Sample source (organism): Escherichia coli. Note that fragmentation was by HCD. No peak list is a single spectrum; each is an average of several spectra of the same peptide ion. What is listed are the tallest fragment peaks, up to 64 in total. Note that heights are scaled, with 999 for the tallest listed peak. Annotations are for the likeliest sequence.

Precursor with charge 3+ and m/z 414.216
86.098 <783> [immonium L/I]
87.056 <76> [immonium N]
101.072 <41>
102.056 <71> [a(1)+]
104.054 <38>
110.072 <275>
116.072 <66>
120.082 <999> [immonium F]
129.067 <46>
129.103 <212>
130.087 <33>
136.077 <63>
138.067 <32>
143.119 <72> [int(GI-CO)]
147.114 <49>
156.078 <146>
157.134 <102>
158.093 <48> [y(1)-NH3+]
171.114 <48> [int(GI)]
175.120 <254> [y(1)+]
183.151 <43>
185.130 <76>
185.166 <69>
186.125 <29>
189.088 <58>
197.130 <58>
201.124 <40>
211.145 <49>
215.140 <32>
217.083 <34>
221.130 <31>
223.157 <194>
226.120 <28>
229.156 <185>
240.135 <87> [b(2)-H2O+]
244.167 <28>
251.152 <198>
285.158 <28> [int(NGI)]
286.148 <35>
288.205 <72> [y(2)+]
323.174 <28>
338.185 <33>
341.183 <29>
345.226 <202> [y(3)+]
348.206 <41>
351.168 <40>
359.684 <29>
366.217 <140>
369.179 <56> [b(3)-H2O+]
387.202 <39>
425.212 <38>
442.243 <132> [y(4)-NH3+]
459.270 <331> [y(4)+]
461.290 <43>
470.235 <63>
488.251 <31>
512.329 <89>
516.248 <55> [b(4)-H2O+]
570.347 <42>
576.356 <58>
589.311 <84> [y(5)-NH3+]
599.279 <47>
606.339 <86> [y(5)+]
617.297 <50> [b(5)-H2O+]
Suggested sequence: EKEFTFNGIR - 0.99
Modifications: none
Share of listed intensity explained: 53%
Cleavages seen: 5 of 9
Residues the ladder does not order: E1-T5